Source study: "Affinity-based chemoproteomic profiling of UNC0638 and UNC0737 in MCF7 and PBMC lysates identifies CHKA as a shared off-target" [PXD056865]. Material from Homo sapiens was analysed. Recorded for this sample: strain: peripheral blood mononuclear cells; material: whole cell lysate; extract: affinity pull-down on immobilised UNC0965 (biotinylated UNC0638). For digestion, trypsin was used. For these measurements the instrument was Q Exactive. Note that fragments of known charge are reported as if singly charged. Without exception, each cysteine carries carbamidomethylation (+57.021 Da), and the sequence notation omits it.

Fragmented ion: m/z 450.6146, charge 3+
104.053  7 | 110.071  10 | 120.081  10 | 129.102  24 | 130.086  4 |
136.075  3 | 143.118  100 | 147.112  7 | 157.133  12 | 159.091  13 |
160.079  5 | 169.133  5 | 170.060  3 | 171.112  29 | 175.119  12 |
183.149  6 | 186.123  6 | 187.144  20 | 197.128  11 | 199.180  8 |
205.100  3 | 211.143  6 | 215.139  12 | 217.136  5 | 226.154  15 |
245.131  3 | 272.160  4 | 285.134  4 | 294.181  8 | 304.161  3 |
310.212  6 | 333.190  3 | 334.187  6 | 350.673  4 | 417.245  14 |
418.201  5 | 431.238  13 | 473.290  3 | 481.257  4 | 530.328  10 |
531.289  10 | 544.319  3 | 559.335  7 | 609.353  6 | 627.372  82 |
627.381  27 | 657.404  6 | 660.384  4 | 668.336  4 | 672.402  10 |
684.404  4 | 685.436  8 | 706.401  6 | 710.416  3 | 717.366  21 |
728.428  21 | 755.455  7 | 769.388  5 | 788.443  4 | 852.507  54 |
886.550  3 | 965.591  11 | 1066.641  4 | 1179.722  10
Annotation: 147.112 y1; 294.181 y2; 431.238 y3; 755.455 y6; 852.507 y7; 965.591 y8; 1066.641 y9; 1179.722 y10; 171.112 b2; 129.102 y1-H2O; 130.086 y1-NH3; 143.118 a2; 169.133 int. PV-CO; 183.149 int. LP-CO; 187.144 int. LT-CO; 197.128 int. PV; 211.143 int. LP; 215.139 int. LT; 226.154 int. PK; 285.134 int. HF; 334.187 int. PVH; 481.257 int. PVHF; 559.335 int. PKPVH; 706.401 int. PKPVHF; 110.071 H immonium; 120.081 F immonium
Matches:
1) GILTLPKPVHFK	0.99
Chemical formula: C66H108N16O14 | Theoretical neutral mass: 1348.8231 Da | Precursor mass error: -0.8 ppm | Bond coverage: 8 of 11 | Protein's organism: Homo sapiens | Order not shown by the fragments: G1-I2, K7-V9